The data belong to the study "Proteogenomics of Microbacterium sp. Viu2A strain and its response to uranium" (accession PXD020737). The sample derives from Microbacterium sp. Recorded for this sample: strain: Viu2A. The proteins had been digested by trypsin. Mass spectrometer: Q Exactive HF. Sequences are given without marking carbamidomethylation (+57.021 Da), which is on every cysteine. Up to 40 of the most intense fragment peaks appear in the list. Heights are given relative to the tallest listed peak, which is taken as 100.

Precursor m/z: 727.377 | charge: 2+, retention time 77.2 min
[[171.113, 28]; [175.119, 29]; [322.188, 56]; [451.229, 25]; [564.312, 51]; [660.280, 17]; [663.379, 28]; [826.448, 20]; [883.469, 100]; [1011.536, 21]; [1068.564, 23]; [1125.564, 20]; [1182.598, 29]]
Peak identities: y1 at 175.119 | y2 at 322.188 | y3 at 451.229 | y4 at 564.312 | y5 at 663.379 | y6 at 826.448 | y7 at 883.469 | y8 at 1011.536 | y9 at 1068.564 | y10 at 1125.564 | y11 at 1182.598 | b2 at 171.113
Leading candidate: IGTGGGQGYVLEFR
Confidence: confident, 99%
Alternative assignments: none in contention
Backbone bonds with an ion: 12 of 13
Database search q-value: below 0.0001
Stretches of unproven order: I1-G2